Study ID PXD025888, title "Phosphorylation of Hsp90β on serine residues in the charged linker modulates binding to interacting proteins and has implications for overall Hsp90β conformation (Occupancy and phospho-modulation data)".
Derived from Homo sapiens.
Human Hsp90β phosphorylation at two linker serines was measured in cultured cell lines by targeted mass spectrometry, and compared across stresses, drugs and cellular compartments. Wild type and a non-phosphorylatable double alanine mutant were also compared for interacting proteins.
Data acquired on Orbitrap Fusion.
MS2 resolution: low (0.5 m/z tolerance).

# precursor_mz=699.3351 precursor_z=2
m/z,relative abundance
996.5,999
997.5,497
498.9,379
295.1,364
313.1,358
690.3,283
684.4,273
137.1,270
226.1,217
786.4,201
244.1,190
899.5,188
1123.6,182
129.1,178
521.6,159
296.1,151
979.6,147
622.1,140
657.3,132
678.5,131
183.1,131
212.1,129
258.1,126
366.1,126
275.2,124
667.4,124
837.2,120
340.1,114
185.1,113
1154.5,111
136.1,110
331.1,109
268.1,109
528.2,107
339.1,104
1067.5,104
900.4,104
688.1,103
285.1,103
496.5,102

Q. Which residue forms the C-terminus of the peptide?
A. K = lysine.

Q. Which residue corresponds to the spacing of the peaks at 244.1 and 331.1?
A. The residue matching the gap of 87.0 is serine (S), residue mass 87.0.

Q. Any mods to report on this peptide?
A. Yes. Mods: a heavy SILAC label on K13.

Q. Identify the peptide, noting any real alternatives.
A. ENSAPLEENTTGK(+8) 0.99

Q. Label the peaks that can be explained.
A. 996.5 -> y9, 997.5 -> y9 isotope, 498.9 -> y9²⁺, 295.1 -> y3-H2O, 313.1 -> y3 or b3-H2O, 690.3 -> p-H2O²⁺, 137.1 -> y1-H2O, 226.1 -> b2-H2O, 786.4 -> y7, 244.1 -> b2, 899.5 -> y8, 979.6 -> y9-NH3, 657.3 -> y6, 212.1 -> y2, 1154.5 -> y11, 331.1 -> b3, 528.2 -> y5, 1067.5 -> y10 or b10-H2O, 900.4 -> y8 isotope